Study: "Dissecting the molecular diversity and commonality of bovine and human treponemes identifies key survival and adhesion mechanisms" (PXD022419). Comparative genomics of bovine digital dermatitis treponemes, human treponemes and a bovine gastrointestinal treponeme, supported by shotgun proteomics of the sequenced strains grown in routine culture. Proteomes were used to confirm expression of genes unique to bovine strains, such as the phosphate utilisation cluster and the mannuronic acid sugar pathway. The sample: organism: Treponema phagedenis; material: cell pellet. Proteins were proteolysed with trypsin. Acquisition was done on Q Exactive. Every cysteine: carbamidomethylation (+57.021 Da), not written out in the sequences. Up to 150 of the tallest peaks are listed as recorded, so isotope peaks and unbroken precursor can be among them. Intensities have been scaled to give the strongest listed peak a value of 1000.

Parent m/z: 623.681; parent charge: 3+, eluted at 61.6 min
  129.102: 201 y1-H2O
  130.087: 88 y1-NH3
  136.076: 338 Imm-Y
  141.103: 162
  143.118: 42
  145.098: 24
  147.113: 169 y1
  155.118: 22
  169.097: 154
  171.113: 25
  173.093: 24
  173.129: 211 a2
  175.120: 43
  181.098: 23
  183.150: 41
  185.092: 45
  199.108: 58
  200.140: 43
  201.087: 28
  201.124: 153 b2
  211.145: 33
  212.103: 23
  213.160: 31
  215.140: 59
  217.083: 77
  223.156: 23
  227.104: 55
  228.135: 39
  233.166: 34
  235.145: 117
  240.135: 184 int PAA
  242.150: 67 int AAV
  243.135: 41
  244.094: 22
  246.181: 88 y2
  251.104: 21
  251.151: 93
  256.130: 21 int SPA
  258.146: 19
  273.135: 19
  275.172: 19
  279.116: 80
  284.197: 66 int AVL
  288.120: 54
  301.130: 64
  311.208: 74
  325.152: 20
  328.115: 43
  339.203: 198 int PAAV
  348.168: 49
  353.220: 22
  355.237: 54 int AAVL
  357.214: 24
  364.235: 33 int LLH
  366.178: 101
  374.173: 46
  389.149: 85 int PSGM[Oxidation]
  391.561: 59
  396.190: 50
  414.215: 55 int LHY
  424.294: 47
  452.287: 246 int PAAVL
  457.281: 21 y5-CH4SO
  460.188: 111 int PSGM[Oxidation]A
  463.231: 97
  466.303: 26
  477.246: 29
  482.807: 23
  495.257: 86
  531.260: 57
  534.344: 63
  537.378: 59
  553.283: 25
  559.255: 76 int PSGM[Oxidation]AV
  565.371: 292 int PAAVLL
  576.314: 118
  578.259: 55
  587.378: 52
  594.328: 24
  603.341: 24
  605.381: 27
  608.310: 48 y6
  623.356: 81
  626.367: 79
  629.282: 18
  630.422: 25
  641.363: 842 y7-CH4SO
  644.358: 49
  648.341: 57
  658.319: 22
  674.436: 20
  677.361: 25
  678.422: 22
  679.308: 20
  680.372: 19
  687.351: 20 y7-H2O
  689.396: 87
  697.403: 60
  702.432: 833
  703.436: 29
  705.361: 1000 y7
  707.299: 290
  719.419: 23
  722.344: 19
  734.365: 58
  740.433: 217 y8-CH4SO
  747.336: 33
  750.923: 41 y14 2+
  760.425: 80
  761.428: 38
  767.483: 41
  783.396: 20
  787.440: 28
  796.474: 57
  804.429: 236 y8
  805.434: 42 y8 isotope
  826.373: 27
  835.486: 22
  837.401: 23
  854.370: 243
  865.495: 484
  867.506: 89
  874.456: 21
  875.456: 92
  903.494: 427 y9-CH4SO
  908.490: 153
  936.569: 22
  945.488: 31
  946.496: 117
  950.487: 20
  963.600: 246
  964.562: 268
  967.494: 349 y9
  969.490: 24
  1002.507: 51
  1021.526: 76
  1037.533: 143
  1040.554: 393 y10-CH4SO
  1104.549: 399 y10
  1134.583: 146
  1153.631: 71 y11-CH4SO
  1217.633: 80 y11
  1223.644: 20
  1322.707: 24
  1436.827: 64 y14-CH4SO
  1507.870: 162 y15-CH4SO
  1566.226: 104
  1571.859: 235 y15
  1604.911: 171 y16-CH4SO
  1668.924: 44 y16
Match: LSPAAVLLHYVPSGM[Oxidation]AVK
Assignment confidence: 0.99
Modified residues: oxidation on M15
Calculated mass: 1868.0230 Da
Explained intensity: 50%
Bonds covered: 11 of 17
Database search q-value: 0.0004
Order not fixed by the main ion series: L1-S2, A5-L7, S13-A16